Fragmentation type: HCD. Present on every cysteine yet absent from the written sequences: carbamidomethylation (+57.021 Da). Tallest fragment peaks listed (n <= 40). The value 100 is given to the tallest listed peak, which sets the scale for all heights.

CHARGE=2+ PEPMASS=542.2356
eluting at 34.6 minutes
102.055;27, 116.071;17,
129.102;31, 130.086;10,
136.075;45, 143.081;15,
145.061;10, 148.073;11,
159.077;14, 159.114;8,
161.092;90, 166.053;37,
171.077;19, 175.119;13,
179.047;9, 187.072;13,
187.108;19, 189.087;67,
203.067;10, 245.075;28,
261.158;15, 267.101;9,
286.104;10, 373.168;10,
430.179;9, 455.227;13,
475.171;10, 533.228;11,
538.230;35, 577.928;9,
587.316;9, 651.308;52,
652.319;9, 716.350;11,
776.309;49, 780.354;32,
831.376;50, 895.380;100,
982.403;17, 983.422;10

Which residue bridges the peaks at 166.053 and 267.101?
The residue matching the gap of 101.048 is threonine (T), residue mass 101.048.

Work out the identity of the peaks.
y1 = 166.053; y2 = 267.101; y4 = 538.230; y5 = 651.308; y6 = 780.354; y7 = 895.380; y8 = 982.403; b2 = 189.087; y5-CH4SO = 587.316; y6-CH4SO = 716.350; b2-H2O = 171.077; b3-H2O = 286.104; a2 = 161.092; precursor-H2O^2 = 533.228; int. SD = 203.067; int. DE = 245.075; Imm-E = 102.055

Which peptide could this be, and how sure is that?
TSDELRDTM(ox) - almost certain, 99%

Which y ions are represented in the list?
y1, y2, y4, y5, y6, y7 and y8.

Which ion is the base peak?
m/z 895.380, ion y7, the last 7 residues (DELRDTM), charge 1+.